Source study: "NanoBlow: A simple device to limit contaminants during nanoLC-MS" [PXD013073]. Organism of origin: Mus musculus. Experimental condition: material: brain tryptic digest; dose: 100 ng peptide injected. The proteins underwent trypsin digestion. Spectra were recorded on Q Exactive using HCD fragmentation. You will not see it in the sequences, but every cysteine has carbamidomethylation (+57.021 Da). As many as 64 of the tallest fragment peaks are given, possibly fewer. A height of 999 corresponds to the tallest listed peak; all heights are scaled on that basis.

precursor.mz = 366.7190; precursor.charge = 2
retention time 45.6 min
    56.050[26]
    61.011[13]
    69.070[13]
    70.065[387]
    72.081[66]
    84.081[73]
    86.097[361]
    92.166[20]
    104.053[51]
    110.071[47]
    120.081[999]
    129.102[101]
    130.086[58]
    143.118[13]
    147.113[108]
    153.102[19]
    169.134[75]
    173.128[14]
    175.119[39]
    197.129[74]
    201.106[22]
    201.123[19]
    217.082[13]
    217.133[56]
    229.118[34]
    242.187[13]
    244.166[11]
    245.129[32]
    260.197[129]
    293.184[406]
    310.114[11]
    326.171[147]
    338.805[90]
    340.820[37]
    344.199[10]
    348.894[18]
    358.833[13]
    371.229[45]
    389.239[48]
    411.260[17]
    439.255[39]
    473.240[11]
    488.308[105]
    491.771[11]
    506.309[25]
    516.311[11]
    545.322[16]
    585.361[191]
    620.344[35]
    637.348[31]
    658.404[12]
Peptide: SAGKELK - 0.90
PTMs: none; Chemical formula: C31H57N9O11; Monoisotopic mass: 731.4178 Da; Precursor error: +7.8 ppm; Backbone bonds with an ion: 3 of 6; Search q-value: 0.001; Neutral mass: 731.423 Da
Matched peaks:
    56.050[26] <?>
    61.011[13] <?>
    69.070[13] <?>
    70.065[387] <?>
    72.081[66] <?>
    84.081[73] <imm K-NH3>
    86.097[361] <imm L/I>
    92.166[20] <?>
    104.053[51] <?>
    110.071[47] <?>
    120.081[999] <?>
    129.102[101] <y_1-H2O>
    130.086[58] <y_1-NH3>
    143.118[13] <?>
    147.113[108] <y_1>
    153.102[19] <?>
    169.134[75] <?>
    173.128[14] <?>
    175.119[39] <?>
    197.129[74] <?>
    201.106[22] <?>
    201.123[19] <?>
    217.082[13] <?>
    217.133[56] <?>
    229.118[34] <?>
    242.187[13] <y_2-H2O>
    244.166[11] <?>
    245.129[32] <?>
    260.197[129] <y_2>
    293.184[406] <?>
    310.114[11] <?>
    326.171[147] <?>
    338.805[90] <?>
    340.820[37] <?>
    344.199[10] <?>
    348.894[18] <?>
    358.833[13] <?>
    371.229[45] <y_3-H2O>
    389.239[48] <y_3>
    411.260[17] <?>
    439.255[39] <?>
    473.240[11] <b_5>
    488.308[105] <?>
    491.771[11] <?>
    506.309[25] <?>
    516.311[11] <?>
    545.322[16] <?>
    585.361[191] <?>
    620.344[35] <?>
    637.348[31] <?>
    658.404[12] <?>